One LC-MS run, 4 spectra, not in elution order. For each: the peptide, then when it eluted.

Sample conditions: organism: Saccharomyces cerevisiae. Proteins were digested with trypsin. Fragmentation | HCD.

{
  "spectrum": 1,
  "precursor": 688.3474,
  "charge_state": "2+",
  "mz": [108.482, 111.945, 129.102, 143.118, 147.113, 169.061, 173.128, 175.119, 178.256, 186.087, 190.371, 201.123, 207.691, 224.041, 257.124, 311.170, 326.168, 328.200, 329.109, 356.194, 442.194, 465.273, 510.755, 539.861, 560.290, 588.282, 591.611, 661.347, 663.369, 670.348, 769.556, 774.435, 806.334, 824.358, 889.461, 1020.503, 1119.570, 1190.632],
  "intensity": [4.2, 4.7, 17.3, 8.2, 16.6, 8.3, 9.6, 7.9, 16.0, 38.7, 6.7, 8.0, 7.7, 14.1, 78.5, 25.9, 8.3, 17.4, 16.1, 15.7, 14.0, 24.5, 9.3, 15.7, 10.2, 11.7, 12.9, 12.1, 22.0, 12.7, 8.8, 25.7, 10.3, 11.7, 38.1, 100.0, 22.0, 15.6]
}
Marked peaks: 147.113 is y(1) +K, 774.435 is y(7), 889.461 is y(8) +D, 1020.503 is y(9) +M, 510.755 is y(9)++, 1119.570 is y(10) +V, 560.290 is y(10)++, 186.087 is b(2) +AN, 257.124 is b(3) +A, 356.194 is b(4) +V, 129.102 is y(1)-H2O, 169.061 is b(2)-NH3, 328.200 is a(4)
ID: ANAVMDGEVDVKK (confidence 99%)
Eluted at 58.9 min

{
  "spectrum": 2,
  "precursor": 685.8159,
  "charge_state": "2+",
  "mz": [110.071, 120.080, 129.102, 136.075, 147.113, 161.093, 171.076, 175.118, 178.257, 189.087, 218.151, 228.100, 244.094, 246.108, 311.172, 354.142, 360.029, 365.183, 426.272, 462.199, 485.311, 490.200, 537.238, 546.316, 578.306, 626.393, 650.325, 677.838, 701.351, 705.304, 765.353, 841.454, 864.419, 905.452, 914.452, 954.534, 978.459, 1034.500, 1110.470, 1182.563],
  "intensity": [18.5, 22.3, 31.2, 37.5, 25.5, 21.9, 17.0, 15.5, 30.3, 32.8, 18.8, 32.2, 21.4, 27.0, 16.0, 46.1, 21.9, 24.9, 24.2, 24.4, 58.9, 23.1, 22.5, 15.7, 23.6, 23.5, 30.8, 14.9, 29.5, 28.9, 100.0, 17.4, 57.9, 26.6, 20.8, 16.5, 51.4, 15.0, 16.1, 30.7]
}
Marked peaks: 147.113 is y(1) +K, 537.238 is y(4) +NM(ox)E, 650.325 is y(5) +L, 765.353 is y(6) +D, 864.419 is y(7) +V, 978.459 is y(8) +N, 1182.563 is y(10) +GF, 189.087 is b(2) +TS, 246.108 is b(3) +G, 129.102 is y(1)-H2O, 701.351 is y(6)-CH4SO, 171.076 is b(2)-H2O, 228.100 is b(3)-H2O, 490.200 is b(5)-NH3, 161.093 is a(2), 120.080 is immonium F
ID: TSGFNVDLNM(ox)EK (confidence 99%)
Eluted at 74.7 min

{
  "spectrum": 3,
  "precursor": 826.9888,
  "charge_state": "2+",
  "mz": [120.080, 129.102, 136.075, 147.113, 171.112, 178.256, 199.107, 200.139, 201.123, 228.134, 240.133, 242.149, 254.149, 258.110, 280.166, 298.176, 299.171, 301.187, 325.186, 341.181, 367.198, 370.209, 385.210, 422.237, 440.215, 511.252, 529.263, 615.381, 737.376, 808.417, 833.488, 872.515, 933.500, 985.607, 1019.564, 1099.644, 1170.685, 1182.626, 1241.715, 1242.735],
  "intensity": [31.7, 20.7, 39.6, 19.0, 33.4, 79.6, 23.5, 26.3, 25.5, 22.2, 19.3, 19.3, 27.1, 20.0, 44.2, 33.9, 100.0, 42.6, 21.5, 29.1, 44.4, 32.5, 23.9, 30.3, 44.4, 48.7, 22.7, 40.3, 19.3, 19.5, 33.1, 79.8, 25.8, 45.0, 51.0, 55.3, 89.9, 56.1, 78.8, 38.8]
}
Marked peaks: 147.113 is y(1) +K, 615.381 is y(5), 872.515 is y(8) +GSI, 985.607 is y(9) +L, 1099.644 is y(10) +N, 1170.685 is y(11) +A, 1241.715 is y(12) +A, 299.171 is b(3) +IAN, 129.102 is y(1)-H2O, 370.209 is ANLA internal
ID: IANLAANLGSILQNLK (confidence 99%)
Eluted at 109.5 min

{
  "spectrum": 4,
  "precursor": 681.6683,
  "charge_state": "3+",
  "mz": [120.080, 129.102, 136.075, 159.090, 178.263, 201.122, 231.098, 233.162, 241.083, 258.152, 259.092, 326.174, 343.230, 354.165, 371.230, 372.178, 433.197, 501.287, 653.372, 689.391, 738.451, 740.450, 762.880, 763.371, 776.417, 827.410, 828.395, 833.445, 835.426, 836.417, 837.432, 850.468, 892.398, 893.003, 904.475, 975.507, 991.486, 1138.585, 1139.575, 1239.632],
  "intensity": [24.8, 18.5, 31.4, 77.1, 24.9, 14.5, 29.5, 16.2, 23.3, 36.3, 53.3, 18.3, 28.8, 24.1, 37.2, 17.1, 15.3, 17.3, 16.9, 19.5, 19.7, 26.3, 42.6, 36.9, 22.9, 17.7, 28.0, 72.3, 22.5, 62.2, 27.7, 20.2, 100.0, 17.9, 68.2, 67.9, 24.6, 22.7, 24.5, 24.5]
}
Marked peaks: 689.391 is y(6), 776.417 is y(7) +S, 833.445 is y(8) +G, 904.475 is y(9) +A, 975.507 is y(10) +A, 1138.585 is y(11) +Y, 1239.632 is y(12) +T, 762.880 is y(15)++ +GLD, 836.417 is y(16)++ +F, 259.092 is b(2) +EE, 372.178 is b(3) +I, 129.102 is y(1)-H2O, 827.410 is y(16)-H2O++, 241.083 is b(2)-H2O, 354.165 is b(3)-H2O, 231.098 is a(2), 120.080 is immonium F, 136.075 is immonium Y
ID: EEIFGLDTYAAGSTSPKEK (confidence 99%)
Eluted at 85.2 min